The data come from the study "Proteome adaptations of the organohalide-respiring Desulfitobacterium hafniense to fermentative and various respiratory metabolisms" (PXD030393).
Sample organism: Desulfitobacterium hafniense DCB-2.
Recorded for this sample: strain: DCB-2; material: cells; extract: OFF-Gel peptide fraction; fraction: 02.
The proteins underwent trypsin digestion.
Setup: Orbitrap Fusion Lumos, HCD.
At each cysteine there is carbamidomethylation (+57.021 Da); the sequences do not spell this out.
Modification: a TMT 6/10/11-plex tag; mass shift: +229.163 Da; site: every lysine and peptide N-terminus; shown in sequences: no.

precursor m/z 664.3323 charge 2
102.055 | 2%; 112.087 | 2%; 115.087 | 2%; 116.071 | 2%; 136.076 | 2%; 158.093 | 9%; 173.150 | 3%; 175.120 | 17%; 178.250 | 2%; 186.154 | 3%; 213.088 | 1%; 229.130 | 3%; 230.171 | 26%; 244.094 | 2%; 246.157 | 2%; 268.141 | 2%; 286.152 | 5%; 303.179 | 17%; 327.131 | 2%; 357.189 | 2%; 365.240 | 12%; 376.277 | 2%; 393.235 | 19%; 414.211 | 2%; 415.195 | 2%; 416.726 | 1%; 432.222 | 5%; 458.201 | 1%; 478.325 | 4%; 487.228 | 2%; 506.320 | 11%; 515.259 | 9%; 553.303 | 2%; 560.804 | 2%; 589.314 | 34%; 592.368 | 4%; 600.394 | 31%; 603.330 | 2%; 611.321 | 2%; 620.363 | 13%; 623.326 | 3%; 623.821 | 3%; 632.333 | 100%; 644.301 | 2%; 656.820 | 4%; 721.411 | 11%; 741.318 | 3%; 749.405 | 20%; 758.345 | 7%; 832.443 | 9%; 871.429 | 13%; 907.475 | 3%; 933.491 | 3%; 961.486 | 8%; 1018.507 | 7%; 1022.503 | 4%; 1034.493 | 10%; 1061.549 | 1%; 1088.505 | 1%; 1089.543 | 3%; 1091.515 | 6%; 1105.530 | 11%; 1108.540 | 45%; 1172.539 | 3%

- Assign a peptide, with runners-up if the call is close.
  YINEM(+15.99)EGAR
How sure: high, 99%

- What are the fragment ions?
  632.333 is parent-64^2+ | 230.171 is whole tag | 749.405 is b4 | 393.235 is b1 | 303.179 is y3 | 175.120 is y1 | 871.429 is y8-64 | 620.363 is b3 | 365.240 is a1 | 506.320 is b2 | 721.411 is a4 | 158.093 is y1-17 | 832.443 is b5-64 | 515.259 is y5-64 | 961.486 is b6-64 | 1018.507 is b7-64 | 758.345 is y7-64 | 286.152 is y3-17 | 432.222 is y4 | 478.325 is a2 | 592.368 is a3 | 1089.543 is b8-64 | 229.130 is y2-17 | 414.211 is y4-18 | 644.301 is y6-64 | 136.076 is imm. Y | 112.087 is imm. R-17 | 102.055 is imm. E | 246.157 is y2 | 415.195 is y4-17

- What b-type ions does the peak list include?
  b1, b2, b3 and b4.

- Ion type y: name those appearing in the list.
  y1, y2, y3 and y4.

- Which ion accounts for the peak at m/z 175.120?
  The peak at m/z 175.120 belongs to y1, i.e. the last residue (R), charge 1+.

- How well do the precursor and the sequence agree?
  The expected m/z is 664.3293, making the error +4.5 ppm.